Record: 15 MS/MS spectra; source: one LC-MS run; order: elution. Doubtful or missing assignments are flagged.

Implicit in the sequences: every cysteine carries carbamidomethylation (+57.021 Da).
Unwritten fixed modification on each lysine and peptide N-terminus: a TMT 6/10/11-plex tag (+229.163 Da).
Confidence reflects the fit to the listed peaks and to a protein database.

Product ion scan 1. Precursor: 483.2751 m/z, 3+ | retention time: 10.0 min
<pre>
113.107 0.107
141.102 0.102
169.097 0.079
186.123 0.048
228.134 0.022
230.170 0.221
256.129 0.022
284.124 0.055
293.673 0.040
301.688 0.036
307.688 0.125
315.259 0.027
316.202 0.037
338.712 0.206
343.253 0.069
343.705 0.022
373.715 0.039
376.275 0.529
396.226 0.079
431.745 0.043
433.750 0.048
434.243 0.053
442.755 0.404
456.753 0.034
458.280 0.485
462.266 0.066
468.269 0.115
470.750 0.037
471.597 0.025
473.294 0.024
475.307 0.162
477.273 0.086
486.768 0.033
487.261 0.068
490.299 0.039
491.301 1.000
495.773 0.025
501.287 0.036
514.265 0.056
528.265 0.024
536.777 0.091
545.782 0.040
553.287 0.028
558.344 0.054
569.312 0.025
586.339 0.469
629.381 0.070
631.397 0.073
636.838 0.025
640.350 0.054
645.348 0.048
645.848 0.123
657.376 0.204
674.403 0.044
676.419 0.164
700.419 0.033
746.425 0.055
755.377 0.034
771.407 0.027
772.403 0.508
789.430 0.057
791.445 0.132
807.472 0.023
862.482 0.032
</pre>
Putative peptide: no reliable match

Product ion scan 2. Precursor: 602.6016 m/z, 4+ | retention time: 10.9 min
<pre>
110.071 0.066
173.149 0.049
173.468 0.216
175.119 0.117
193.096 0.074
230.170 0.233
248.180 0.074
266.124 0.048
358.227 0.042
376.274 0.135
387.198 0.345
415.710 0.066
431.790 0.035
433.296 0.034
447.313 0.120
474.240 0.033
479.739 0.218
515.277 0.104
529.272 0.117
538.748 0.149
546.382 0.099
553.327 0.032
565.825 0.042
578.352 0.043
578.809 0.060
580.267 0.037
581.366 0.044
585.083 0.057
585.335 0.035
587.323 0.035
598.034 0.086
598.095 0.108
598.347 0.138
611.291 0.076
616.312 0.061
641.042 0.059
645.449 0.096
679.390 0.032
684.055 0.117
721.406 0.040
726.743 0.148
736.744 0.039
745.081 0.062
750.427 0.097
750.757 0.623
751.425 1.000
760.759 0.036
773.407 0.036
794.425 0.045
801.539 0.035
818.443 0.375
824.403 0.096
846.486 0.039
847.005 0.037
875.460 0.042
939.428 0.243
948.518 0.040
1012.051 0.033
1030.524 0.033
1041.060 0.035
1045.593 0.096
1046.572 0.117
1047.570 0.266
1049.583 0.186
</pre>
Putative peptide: QEEVSQKEEEKK
Confidence in the match: tentative
Peak annotations:
<pre>
110.071 0.066 [?]
173.149 0.049 [?]
173.468 0.216 [?]
175.119 0.117 [?]
193.096 0.074 [?]
230.170 0.233 [intact tag]
248.180 0.074 [?]
266.124 0.048 [?]
358.227 0.042 [b1]
376.274 0.135 [y1]
387.198 0.345 [?]
415.710 0.066 [?]
431.790 0.035 [y3^2]
433.296 0.034 [?]
447.313 0.120 [?]
474.240 0.033 [?]
479.739 0.218 [?]
515.277 0.104 [?]
529.272 0.117 [?]
538.748 0.149 [?]
546.382 0.099 [?]
553.327 0.032 [?]
565.825 0.042 [?]
578.352 0.043 [?]
578.809 0.060 [?]
580.267 0.037 [?]
581.366 0.044 [?]
585.083 0.057 [?]
585.335 0.035 [?]
587.323 0.035 [?]
598.034 0.086 [y9^3]
598.095 0.108 [precursor-H2O^4]
598.347 0.138 [precursor-NH3^4]
611.291 0.076 [?]
616.312 0.061 [b3]
641.042 0.059 [y10^3]
645.449 0.096 [?]
679.390 0.032 [?]
684.055 0.117 [y11^3]
721.406 0.040 [?]
726.743 0.148 [?]
736.744 0.039 [?]
745.081 0.062 [?]
750.427 0.097 [?]
750.757 0.623 [?]
751.425 1.000 [?]
760.759 0.036 [?]
773.407 0.036 [b9^2]
794.425 0.045 [?]
801.539 0.035 [?]
818.443 0.375 [?]
824.403 0.096 [?]
846.486 0.039 [?]
847.005 0.037 [y8^2]
875.460 0.042 [?]
939.428 0.243 [?]
948.518 0.040 [?]
1012.051 0.033 [?]
1030.524 0.033 [?]
1041.060 0.035 [?]
1045.593 0.096 [?]
1046.572 0.117 [?]
1047.570 0.266 [?]
1049.583 0.186 [?]
</pre>

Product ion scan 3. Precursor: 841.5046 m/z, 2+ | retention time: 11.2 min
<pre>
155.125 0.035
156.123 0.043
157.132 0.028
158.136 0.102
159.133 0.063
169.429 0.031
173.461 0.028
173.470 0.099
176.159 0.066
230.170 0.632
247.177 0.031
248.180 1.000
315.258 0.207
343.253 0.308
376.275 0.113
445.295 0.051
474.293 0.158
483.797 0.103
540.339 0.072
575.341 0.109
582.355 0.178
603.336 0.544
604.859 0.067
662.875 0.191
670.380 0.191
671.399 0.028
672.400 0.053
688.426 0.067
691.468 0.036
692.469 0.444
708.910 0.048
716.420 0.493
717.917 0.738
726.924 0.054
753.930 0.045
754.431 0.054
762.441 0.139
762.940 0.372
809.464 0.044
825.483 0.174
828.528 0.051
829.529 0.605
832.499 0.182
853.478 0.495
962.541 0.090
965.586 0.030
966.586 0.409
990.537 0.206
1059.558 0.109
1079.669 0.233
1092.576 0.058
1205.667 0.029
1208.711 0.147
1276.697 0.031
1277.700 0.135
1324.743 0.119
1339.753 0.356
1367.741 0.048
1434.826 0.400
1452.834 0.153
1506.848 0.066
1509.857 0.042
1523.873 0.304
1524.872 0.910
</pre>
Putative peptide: none found

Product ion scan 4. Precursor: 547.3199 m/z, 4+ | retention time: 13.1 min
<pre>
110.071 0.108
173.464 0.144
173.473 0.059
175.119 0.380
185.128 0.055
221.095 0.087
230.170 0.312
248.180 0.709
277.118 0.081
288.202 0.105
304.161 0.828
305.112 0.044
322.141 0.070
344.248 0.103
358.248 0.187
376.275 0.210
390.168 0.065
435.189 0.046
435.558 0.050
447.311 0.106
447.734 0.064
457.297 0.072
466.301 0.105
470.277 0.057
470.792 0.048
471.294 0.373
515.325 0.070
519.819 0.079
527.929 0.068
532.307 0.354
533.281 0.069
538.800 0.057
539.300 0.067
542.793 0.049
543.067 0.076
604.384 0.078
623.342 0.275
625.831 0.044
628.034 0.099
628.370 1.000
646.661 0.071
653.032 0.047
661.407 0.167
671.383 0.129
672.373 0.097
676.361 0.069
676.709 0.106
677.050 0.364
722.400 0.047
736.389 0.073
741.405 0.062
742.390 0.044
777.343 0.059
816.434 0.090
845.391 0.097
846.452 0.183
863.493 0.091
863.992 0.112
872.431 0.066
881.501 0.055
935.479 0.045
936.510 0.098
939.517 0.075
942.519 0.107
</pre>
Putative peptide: unidentified

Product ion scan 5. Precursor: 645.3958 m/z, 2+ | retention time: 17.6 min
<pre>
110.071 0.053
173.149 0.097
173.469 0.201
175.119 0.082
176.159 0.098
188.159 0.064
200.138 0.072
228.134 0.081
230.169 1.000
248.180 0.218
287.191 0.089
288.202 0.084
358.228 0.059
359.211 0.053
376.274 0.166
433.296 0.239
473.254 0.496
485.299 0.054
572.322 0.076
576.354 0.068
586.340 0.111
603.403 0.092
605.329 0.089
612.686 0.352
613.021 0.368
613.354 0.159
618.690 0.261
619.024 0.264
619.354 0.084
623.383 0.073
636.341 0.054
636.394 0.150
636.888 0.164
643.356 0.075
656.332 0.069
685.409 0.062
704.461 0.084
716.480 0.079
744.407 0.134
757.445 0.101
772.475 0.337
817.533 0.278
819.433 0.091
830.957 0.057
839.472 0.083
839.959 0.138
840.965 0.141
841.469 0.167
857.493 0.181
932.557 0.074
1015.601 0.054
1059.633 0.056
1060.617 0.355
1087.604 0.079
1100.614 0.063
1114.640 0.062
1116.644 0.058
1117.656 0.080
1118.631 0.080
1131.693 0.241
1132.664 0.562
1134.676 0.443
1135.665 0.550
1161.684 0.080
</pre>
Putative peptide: ENLTIGGK
Confidence in the match: fair
Peak annotations:
<pre>
110.071 0.053 [?]
173.149 0.097 [?]
173.469 0.201 [?]
175.119 0.082 [?]
176.159 0.098 [?]
188.159 0.064 [?]
200.138 0.072 [?]
228.134 0.081 [int IGG]
230.169 1.000 [intact tag]
248.180 0.218 [?]
287.191 0.089 [?]
288.202 0.084 [?]
358.228 0.059 [?]
359.211 0.053 [b1]
376.274 0.166 [y1]
433.296 0.239 [y2]
473.254 0.496 [b2]
485.299 0.054 [?]
572.322 0.076 [?]
576.354 0.068 [?]
586.340 0.111 [b3]
603.403 0.092 [y4]
605.329 0.089 [?]
612.686 0.352 [?]
613.021 0.368 [?]
613.354 0.159 [?]
618.690 0.261 [?]
619.024 0.264 [?]
619.354 0.084 [?]
623.383 0.073 [?]
636.341 0.054 [?]
636.394 0.150 [precursor-H2O^2]
636.888 0.164 [precursor-NH3^2]
643.356 0.075 [?]
656.332 0.069 [?]
685.409 0.062 [?]
704.461 0.084 [y5]
716.480 0.079 [?]
744.407 0.134 [?]
757.445 0.101 [?]
772.475 0.337 [?]
817.533 0.278 [y6]
819.433 0.091 [?]
830.957 0.057 [?]
839.472 0.083 [b6-H2O]
839.959 0.138 [?]
840.965 0.141 [?]
841.469 0.167 [?]
857.493 0.181 [b6]
932.557 0.074 [?]
1015.601 0.054 [?]
1059.633 0.056 [?]
1060.617 0.355 [?]
1087.604 0.079 [?]
1100.614 0.063 [?]
1114.640 0.062 [?]
1116.644 0.058 [?]
1117.656 0.080 [?]
1118.631 0.080 [?]
1131.693 0.241 [?]
1132.664 0.562 [?]
1134.676 0.443 [?]
1135.665 0.550 [?]
1161.684 0.080 [?]
</pre>

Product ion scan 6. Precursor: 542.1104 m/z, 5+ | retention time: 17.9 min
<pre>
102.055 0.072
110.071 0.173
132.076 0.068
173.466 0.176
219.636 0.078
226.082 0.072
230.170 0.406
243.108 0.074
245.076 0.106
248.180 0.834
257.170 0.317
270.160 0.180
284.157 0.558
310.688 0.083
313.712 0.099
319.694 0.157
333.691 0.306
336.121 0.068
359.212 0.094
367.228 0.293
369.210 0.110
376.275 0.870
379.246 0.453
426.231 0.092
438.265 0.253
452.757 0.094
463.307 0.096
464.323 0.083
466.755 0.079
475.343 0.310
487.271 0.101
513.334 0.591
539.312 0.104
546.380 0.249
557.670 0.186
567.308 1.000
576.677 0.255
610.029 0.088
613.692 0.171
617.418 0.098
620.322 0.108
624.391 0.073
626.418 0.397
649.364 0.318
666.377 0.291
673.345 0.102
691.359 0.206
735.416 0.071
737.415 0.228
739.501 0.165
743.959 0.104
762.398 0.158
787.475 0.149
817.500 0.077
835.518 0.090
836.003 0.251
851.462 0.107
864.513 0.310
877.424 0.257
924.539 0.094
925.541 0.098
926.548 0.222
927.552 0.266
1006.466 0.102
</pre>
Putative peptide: unknown
A peptide near this m/z would explain some peaks: QFDAADEAAVK (3+, m/z 541.63): y1 at 376.28 | y2 at 475.34 | y3 at 546.38 | y4 at 617.42 | b3 at 620.32 | b4 at 691.36 | b5 at 762.40 | b6 at 877.42 | b7 at 1006.47

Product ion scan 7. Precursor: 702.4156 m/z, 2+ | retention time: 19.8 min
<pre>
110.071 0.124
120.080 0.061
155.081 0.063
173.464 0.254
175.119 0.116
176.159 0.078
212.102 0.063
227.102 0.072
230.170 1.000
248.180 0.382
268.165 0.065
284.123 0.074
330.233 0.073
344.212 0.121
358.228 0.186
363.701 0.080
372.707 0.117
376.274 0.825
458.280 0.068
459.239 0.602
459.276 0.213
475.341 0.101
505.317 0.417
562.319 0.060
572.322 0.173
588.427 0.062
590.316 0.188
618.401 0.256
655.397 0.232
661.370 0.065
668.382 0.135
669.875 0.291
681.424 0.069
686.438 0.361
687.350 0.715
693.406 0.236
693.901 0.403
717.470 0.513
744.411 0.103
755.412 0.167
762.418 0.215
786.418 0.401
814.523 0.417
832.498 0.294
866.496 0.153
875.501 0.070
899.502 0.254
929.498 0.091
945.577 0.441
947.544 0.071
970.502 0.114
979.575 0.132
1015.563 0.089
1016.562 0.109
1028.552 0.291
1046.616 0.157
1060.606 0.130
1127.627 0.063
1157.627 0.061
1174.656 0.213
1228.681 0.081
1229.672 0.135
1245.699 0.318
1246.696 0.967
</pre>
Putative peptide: NDIDVIEK
Confidence in the match: good
Modified residues: only the fixed ones
Formula: C56[13C]8H108N12[15N]2O20
Taxon: Chaetomium thermophilum
Order not shown by the fragments: none
Peak annotations:
<pre>
110.071 0.124 [?]
120.080 0.061 [?]
155.081 0.063 [?]
173.464 0.254 [?]
175.119 0.116 [?]
176.159 0.078 [?]
212.102 0.063 [?]
227.102 0.072 [?]
230.170 1.000 [intact tag]
248.180 0.382 [?]
268.165 0.065 [?]
284.123 0.074 [?]
330.233 0.073 [?]
344.212 0.121 [b1]
358.228 0.186 [?]
363.701 0.080 [?]
372.707 0.117 [?]
376.274 0.825 [y1]
458.280 0.068 [?]
459.239 0.602 [b2]
459.276 0.213 [?]
475.341 0.101 [?]
505.317 0.417 [y2]
562.319 0.060 [?]
572.322 0.173 [b3]
588.427 0.062 [?]
590.316 0.188 [?]
618.401 0.256 [y3]
655.397 0.232 [?]
661.370 0.065 [?]
668.382 0.135 [?]
669.875 0.291 [?]
681.424 0.069 [?]
686.438 0.361 [?]
687.350 0.715 [b4]
693.406 0.236 [precursor-H2O^2]
693.901 0.403 [precursor-NH3^2]
717.470 0.513 [y4]
744.411 0.103 [?]
755.412 0.167 [?]
762.418 0.215 [?]
786.418 0.401 [b5]
814.523 0.417 [?]
832.498 0.294 [y5]
866.496 0.153 [?]
875.501 0.070 [?]
899.502 0.254 [b6]
929.498 0.091 [?]
945.577 0.441 [y6]
947.544 0.071 [?]
970.502 0.114 [?]
979.575 0.132 [?]
1015.563 0.089 [?]
1016.562 0.109 [?]
1028.552 0.291 [b7]
1046.616 0.157 [?]
1060.606 0.130 [y7]
1127.627 0.063 [?]
1157.627 0.061 [?]
1174.656 0.213 [?]
1228.681 0.081 [?]
1229.672 0.135 [?]
1245.699 0.318 [?]
1246.696 0.967 [?]
</pre>
Looks chimeric with: TTQTTIASVSQSYEK (3+, m/z 701.38): b4 at 661.37 | y3 at 668.38 | y4 at 755.41 | b5 at 762.42 | b6 at 875.50 | y6 at 970.50

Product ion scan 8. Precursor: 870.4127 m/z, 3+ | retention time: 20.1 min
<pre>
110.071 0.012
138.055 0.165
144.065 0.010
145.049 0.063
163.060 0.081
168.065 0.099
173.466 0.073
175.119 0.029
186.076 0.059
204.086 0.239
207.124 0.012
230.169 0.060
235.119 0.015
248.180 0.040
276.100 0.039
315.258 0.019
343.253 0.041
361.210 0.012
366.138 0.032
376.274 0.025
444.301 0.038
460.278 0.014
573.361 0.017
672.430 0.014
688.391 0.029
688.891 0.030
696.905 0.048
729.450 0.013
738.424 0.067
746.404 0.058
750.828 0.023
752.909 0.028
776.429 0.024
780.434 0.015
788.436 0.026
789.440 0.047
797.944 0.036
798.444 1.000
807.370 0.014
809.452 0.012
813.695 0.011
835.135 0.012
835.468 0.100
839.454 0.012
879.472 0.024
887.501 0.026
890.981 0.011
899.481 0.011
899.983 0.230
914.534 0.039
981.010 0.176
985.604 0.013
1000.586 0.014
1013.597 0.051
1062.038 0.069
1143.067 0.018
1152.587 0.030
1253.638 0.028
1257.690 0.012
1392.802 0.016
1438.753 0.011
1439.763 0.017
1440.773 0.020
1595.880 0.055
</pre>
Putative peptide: no reliable match

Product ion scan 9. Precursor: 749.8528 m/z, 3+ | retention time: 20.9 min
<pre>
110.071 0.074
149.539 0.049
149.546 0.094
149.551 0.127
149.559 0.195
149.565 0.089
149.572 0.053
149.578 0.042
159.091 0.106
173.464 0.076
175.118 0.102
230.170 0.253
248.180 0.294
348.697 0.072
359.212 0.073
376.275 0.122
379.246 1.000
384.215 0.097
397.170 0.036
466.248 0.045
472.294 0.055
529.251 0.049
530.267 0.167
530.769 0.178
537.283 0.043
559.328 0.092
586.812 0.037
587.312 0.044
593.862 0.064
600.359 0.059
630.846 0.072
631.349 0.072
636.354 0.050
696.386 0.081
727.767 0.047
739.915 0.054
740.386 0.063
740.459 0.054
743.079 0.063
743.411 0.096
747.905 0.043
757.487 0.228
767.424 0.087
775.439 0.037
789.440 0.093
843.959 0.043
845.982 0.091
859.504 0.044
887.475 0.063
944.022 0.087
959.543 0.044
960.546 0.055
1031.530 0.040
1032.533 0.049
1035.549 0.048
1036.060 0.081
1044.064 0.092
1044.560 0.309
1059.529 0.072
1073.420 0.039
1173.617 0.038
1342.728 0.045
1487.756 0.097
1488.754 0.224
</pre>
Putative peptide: none found

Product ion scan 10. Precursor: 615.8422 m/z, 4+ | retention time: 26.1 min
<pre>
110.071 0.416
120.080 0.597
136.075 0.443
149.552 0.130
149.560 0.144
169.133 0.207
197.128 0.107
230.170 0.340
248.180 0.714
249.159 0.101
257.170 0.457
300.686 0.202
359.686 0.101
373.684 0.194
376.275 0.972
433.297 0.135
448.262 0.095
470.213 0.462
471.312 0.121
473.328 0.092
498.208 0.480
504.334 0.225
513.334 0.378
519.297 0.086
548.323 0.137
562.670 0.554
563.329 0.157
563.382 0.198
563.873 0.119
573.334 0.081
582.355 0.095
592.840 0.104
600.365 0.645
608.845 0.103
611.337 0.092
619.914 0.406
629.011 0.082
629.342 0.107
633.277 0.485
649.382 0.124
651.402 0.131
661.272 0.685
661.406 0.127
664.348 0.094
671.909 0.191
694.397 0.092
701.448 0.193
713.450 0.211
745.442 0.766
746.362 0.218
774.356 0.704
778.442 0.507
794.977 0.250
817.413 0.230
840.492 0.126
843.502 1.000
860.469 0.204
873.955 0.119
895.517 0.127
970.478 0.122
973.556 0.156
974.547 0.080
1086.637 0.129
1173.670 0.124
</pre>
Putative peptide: no reliable match

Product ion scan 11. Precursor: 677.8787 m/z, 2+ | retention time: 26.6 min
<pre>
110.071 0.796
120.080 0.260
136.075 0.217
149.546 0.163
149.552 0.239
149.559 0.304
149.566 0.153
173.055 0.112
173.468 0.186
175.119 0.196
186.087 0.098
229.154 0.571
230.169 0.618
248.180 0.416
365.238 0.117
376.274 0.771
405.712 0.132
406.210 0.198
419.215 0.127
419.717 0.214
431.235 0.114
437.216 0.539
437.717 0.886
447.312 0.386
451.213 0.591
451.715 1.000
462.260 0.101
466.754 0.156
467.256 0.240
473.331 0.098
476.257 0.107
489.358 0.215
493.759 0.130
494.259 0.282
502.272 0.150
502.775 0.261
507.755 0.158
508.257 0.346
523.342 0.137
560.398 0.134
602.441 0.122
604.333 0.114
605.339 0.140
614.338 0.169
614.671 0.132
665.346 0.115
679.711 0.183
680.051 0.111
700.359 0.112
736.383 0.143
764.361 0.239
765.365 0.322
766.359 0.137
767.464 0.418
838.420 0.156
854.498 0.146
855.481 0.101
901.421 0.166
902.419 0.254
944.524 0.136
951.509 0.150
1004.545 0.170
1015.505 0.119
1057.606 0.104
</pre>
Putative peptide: no peptide assigned

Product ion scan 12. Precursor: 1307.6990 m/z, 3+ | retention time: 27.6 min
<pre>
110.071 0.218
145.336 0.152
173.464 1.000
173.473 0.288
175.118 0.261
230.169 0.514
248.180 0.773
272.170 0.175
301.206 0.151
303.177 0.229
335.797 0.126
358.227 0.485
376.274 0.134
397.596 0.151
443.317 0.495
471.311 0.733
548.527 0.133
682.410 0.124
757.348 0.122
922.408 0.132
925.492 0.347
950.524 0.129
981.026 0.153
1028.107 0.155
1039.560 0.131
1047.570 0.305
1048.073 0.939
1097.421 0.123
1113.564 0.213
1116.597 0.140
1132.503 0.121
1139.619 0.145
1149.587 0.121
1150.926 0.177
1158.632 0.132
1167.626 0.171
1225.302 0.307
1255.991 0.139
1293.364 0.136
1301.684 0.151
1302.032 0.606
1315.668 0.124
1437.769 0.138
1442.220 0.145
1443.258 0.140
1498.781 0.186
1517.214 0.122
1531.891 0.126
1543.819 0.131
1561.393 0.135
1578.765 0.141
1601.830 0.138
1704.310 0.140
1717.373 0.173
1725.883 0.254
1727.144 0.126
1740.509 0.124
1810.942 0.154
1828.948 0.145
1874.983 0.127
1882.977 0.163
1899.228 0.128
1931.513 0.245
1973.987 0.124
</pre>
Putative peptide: unassigned

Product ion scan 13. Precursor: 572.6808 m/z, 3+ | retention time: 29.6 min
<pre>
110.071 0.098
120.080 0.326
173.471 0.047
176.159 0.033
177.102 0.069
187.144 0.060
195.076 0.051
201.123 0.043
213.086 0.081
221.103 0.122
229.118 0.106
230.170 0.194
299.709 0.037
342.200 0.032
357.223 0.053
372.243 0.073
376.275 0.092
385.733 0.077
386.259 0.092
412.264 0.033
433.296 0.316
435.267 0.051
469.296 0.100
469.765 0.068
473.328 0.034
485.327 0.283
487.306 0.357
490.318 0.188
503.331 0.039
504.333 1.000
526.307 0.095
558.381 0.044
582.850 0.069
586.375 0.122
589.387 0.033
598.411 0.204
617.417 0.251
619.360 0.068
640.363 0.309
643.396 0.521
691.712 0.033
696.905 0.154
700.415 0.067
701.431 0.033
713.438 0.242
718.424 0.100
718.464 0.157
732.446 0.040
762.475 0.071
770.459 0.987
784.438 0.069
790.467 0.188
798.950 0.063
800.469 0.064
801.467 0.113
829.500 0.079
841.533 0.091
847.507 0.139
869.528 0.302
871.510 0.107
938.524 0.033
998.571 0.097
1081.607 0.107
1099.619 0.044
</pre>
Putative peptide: SIVEAAADIIQK
Confidence in the match: fair
Peak annotations:
<pre>
110.071 0.098 [?]
120.080 0.326 [?]
173.471 0.047 [?]
176.159 0.033 [?]
177.102 0.069 [?]
187.144 0.060 [?]
195.076 0.051 [?]
201.123 0.043 [?]
213.086 0.081 [?]
221.103 0.122 [?]
229.118 0.106 [?]
230.170 0.194 [intact tag]
299.709 0.037 [?]
342.200 0.032 [int IVE]
357.223 0.053 [?]
372.243 0.073 [?]
376.275 0.092 [y1]
385.733 0.077 [?]
386.259 0.092 [?]
412.264 0.033 [?]
433.296 0.316 [?]
435.267 0.051 [?]
469.296 0.100 [?]
469.765 0.068 [?]
473.328 0.034 [?]
485.327 0.283 [?]
487.306 0.357 [y2-NH3]
490.318 0.188 [?]
503.331 0.039 [?]
504.333 1.000 [y2]
526.307 0.095 [?]
558.381 0.044 [?]
582.850 0.069 [?]
586.375 0.122 [?]
589.387 0.033 [?]
598.411 0.204 [?]
617.417 0.251 [y3]
619.360 0.068 [?]
640.363 0.309 [?]
643.396 0.521 [?]
691.712 0.033 [?]
696.905 0.154 [?]
700.415 0.067 [y11^2]
701.431 0.033 [?]
713.438 0.242 [?]
718.424 0.100 [?]
718.464 0.157 [?]
732.446 0.040 [?]
762.475 0.071 [?]
770.459 0.987 [?]
784.438 0.069 [?]
790.467 0.188 [?]
798.950 0.063 [?]
800.469 0.064 [b6]
801.467 0.113 [?]
829.500 0.079 [?]
841.533 0.091 [?]
847.507 0.139 [?]
869.528 0.302 [?]
871.510 0.107 [b7]
938.524 0.033 [?]
998.571 0.097 [?]
1081.607 0.107 [b9-H2O]
1099.619 0.044 [b9]
</pre>

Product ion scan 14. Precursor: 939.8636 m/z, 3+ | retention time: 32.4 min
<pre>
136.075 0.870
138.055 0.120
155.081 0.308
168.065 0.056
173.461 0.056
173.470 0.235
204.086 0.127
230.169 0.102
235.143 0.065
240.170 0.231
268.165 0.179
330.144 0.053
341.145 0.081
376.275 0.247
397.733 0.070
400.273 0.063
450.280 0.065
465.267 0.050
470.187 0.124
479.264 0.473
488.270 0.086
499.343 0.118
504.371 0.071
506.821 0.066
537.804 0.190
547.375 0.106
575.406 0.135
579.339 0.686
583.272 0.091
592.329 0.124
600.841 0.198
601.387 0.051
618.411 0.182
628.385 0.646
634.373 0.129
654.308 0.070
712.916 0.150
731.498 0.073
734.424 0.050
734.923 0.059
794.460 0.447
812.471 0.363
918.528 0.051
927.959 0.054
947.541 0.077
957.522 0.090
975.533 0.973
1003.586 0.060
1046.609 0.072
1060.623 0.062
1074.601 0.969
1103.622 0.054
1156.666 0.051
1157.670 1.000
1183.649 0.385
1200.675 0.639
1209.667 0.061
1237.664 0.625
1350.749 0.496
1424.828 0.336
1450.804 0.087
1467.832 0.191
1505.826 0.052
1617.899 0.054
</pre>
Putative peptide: unknown

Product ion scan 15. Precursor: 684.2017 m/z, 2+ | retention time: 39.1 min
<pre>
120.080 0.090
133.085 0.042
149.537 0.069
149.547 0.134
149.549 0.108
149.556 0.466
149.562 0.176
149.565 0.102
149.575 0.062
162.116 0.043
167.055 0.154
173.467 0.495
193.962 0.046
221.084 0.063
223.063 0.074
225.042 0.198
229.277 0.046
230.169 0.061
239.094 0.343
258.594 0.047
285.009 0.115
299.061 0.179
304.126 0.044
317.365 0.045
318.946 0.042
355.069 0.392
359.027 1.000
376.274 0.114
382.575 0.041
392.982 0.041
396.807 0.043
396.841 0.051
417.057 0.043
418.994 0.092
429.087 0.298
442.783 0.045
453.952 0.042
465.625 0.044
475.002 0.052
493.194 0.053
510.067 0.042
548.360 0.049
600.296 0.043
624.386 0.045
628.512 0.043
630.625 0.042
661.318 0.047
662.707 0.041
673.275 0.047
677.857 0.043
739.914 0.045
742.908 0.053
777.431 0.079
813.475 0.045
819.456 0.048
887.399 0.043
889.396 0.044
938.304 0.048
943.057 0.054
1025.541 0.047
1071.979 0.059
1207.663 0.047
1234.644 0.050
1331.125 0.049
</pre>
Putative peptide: not identified

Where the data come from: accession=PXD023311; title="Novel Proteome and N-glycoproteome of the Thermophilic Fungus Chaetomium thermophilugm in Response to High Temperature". Taxon: Thermochaetoides thermophila. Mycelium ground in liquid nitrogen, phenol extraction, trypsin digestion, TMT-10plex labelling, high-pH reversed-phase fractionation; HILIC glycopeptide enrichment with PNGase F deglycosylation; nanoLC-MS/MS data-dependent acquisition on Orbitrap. Sample details: strain: CGMCC 3.17990; material: mycelium; medium: CCM medium; time: 3 days growth; temperature: 30, 50 and 55 °C mixed in one TMT set; fraction: 5. enzyme=trypsin. Instrument used: Q Exactive Plus. Fragmentation used: HCD.